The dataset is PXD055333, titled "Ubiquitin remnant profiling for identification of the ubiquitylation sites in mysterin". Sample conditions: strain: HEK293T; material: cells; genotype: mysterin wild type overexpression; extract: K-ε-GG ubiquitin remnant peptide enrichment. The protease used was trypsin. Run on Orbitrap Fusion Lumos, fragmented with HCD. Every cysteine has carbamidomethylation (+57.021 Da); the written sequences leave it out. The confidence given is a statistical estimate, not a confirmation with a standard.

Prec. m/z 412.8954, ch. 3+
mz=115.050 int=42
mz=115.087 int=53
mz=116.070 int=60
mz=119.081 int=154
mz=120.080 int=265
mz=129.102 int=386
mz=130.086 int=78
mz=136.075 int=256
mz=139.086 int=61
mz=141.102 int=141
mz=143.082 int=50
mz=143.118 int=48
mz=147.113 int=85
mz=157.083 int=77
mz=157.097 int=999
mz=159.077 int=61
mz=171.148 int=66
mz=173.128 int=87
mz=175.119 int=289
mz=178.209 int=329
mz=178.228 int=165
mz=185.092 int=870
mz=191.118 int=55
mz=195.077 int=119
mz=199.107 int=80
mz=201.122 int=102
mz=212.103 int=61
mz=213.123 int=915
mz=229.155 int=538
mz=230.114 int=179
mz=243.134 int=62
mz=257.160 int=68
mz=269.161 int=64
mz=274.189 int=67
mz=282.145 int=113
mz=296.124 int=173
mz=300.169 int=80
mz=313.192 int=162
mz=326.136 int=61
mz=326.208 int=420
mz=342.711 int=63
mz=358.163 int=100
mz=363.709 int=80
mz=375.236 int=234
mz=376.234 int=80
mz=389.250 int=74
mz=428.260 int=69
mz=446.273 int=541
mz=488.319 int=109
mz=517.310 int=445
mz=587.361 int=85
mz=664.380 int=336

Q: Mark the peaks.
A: y1 +R (175.119), y2 +V (274.189), y3 +T (375.236), y4 +A (446.273), y5 +A (517.310), y6 +F (664.380), b2 +TQ (230.114), y2-NH3 (257.160), y4-H2O (428.260), b2-H2O (212.103), immonium F (120.080)

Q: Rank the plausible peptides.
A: TQTK[GG]FAATVR
Posterior probability: 99%

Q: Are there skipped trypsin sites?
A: It has none.

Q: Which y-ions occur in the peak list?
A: y1, y2, y3, y4, y5 and y6.